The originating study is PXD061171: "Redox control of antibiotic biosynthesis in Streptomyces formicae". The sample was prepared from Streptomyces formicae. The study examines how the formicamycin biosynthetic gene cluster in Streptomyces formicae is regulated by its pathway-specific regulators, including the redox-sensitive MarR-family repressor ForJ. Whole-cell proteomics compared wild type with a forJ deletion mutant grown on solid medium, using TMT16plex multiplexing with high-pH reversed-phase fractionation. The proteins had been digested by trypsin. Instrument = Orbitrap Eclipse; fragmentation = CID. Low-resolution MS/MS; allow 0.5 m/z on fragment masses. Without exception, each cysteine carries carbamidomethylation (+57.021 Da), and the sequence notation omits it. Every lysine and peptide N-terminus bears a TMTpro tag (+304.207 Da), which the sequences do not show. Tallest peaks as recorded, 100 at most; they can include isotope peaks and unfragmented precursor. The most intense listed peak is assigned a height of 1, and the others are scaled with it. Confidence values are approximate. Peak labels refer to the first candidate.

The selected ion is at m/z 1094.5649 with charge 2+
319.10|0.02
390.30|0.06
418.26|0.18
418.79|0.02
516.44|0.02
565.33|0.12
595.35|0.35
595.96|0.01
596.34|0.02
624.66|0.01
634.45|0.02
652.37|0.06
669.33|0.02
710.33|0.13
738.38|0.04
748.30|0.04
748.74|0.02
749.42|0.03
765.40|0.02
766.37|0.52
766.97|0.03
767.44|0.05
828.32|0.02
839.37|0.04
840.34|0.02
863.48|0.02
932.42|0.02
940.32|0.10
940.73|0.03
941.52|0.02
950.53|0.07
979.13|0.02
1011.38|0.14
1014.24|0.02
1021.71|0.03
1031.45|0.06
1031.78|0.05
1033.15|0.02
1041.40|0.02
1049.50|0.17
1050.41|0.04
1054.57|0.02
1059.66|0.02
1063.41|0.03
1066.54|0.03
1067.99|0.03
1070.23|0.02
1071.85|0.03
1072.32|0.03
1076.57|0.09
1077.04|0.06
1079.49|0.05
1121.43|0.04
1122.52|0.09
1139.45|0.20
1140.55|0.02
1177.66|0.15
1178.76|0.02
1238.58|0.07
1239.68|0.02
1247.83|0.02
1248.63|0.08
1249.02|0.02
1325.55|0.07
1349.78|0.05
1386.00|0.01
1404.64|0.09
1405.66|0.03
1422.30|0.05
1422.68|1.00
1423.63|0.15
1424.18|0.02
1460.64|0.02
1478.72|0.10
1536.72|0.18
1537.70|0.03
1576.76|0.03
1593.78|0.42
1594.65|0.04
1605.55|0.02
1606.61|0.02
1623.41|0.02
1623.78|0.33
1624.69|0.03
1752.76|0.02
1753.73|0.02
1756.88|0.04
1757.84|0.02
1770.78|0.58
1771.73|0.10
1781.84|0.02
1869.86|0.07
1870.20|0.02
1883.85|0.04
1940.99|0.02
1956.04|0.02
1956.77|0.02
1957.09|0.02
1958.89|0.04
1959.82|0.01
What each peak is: 319.10 -> y3, 595.35 -> y5, 710.33 -> y6, 839.37 -> y7, 940.32 -> y8, 1011.38 -> y9, 1139.45 -> y10, 1238.58 -> y11, 1325.55 -> y12, 1422.68 -> y13, 1536.72 -> y14, 1623.78 -> y15, 1770.78 -> y16, 418.26 -> b1, 565.33 -> b2, 652.37 -> b3, 766.37 -> b4, 863.48 -> b5, 950.53 -> b6, 1049.50 -> b7, 1177.66 -> b8, 1248.63 -> b9, 1349.78 -> b10, 1478.72 -> b11, 1593.78 -> b12, 1756.88 -> b13, 1869.86 -> b14, 1121.43 -> y10-H2O, 1122.52 -> y10-NH3, 1404.64 -> y13-H2O, 1752.76 -> y16-H2O, 634.45 -> b3-H2O, 748.30 -> b4-H2O, 1031.45 -> b7-H2O, 1576.76 -> b12-NH3, 390.30 -> a1, 738.38 -> a4, 1021.71 -> a7, 840.34 -> y7 isotope, 1050.41 -> b7 isotope, 1140.55 -> y10 isotope, 1178.76 -> b8 isotope, 1239.68 -> y11 isotope, 1423.63 -> y13 isotope, 1537.70 -> y14 isotope, 1594.65 -> b12 isotope, 1624.69 -> y15 isotope, 1757.84 -> b13 isotope, 1771.73 -> y16 isotope
Candidates, best first:
- IFSNPSVQATEDYISGR (99%)
Modifications: only the fixed ones
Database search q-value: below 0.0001
Measured neutral mass: 2187.115 Da